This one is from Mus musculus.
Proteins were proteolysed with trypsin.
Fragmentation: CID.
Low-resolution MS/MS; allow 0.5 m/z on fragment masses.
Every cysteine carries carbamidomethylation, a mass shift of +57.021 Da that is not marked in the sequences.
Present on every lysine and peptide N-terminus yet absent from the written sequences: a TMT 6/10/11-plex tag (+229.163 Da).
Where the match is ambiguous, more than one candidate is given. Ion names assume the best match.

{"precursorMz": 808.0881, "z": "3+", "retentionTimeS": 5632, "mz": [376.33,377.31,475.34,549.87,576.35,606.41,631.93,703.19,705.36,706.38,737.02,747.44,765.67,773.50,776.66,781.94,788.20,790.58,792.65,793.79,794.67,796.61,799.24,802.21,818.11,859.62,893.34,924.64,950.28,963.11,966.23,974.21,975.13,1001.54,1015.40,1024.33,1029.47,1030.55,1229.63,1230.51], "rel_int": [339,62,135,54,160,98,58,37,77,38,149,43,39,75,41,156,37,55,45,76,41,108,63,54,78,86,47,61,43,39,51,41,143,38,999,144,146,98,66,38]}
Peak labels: 376.33 = y1, 475.34 = y2, 576.35 = y3, 705.36 = y4, 893.34 = y6, 1029.47 = b7, 1229.63 = b9, 737.02 = b11^2, 793.79 = b13^2, 859.62 = b14^2, 606.41 = b9-18^2, 1015.40 = b17-18^2, 1001.54 = a7, 1024.33 = b17^2 or y17-17^2, 377.31 = y1 iso1, 706.38 = y4 iso1, 1030.55 = b7 iso1, 1230.51 = b9 iso1
Sequence: ENQESLVSLNEGGMETVK
Assignment confidence: confident, 99%
Modified residues: only the fixed ones
Molecular formula: C96[13C]8H174N24[15N]2O37S
Precursor mass error: -1.6 ppm
Matched intensity: 67%
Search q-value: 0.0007
Source protein: Nestin (Nes, Q6P5H2)
Taxon: Mus musculus
Observed mass: 2421.242 Da
Order not shown by the fragments: E1-V7, S8-L9, N10-E11